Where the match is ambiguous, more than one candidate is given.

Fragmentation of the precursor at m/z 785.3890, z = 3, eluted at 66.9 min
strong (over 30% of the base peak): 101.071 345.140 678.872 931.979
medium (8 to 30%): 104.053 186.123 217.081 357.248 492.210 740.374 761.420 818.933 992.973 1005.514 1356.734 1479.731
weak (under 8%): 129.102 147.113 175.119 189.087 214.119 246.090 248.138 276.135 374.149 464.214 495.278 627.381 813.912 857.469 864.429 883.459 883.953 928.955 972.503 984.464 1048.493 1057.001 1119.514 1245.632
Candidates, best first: {"SEQFPEDGGPLAHPVRPTTYR": "90%"}
Modified residues: none
Molecular formula: C104H156N30O33
Monoisotopic mass: 2353.1451 Da
Error: +0.0 ppm
Share of listed intensity explained: 60%
Bond coverage: 8 of 20
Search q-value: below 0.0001
Residues the ladder does not order: S1-E2, G8-H13, P14-Y20
Assigned peaks: Q immonium (101.071); y(1)+ (175.119); a(2)+ (189.087); b(2)+ (217.081); internal-QF-CO (248.138); internal-QF (276.135); b(3)+ (345.140); a(4)+ (464.214); b(4)+ (492.210); y(8)++ (495.278); y(14)++ (761.420); y(15)++ (818.933); y(16)++ (883.459); y(16)++ iso1 (883.953); y(17)++ (931.979); y(18)++ (1005.514)

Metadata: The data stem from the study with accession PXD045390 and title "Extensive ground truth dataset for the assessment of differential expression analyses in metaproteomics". The proteins had been digested by trypsin. Recorded with HCD fragmentation (instrument: Orbitrap Exploris 480).